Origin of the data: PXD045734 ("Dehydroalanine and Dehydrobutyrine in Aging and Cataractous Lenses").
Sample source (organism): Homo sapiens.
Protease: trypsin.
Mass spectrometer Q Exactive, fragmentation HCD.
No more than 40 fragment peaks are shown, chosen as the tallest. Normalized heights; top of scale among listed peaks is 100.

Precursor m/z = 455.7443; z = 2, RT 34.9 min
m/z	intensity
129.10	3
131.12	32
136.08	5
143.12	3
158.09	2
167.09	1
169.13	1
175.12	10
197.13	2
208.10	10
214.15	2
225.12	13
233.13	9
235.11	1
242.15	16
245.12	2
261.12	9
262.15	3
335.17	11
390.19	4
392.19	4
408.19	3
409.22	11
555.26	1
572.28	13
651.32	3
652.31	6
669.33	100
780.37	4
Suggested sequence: LQPYFSR (99%)
Modifications: none; Formula: C43H63N11O11; Calculated mass: 909.4709 Da; Mass error: +3.5 ppm; Share of listed intensity explained: 82%; Backbone bonds with an ion: 5 of 6; Cleavage: one end was not made by the enzyme; Order taken from the database: L1-Q2
Peaks accounted for:
175.12 → y1 +R
262.15 → y2 +S
409.22 → y3 +F
572.28 → y4 +Y
669.33 → y5 +P
335.17 → y5++
242.15 → b2 +LQ
158.09 → y1-NH3
245.12 → y2-NH3
392.19 → y3-NH3
555.26 → y4-NH3
651.32 → y5-H2O
652.31 → y5-NH3
780.37 → y6-NH3
390.19 → y6-H2O++
225.12 → b2-NH3
214.15 → a2
233.13 → internal PY-CO
235.11 → internal FS
261.12 → internal PY
408.19 → internal PYF
136.08 → Imm-Y